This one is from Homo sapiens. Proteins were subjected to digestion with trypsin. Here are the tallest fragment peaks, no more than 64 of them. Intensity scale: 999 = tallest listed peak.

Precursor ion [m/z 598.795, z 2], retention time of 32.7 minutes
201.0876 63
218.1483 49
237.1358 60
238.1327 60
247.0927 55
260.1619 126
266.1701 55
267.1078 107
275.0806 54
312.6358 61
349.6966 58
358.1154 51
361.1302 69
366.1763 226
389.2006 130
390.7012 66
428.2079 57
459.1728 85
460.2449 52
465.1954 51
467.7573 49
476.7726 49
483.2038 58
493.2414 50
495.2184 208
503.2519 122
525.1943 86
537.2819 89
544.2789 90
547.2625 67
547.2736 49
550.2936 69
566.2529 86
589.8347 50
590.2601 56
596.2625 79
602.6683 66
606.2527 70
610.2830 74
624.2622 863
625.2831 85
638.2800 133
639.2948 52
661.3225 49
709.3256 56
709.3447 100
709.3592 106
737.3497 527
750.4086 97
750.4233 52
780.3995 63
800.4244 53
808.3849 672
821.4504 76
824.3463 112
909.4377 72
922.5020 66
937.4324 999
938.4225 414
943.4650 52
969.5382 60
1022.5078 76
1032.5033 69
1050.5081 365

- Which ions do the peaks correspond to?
  y2 +LQ 260.1619, y3 +E 389.2006, y4 +A 460.2449, b2 +VH 237.1358, b3 +E 366.1763, b4 +E 495.2184, b5 +E 624.2622, b5^2+ 312.6358, b6 +I 737.3497, b7 +A 808.3849, b8 +E 937.4324, b9 +L 1050.5081, b5-H2O 606.2527, b9-H2O 1032.5033, a8 909.4377, internal-AE 201.0876, internal-HE 267.1078, internal-HEEE 525.1943

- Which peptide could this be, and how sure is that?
  1. VHEEEIAELQ: near certain, 99%

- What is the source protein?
  Neurofilament light polypeptide (NEFL, P07196), residues 226 to 235.

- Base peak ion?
  Ion: b8. m/z: 937.4324. Corresponds to the first 8 residues (VHEEEIAE), charge 1+.

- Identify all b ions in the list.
  b2, b3, b4, b5, b6, b7, b8 and b9.

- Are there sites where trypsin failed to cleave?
  No missed sites.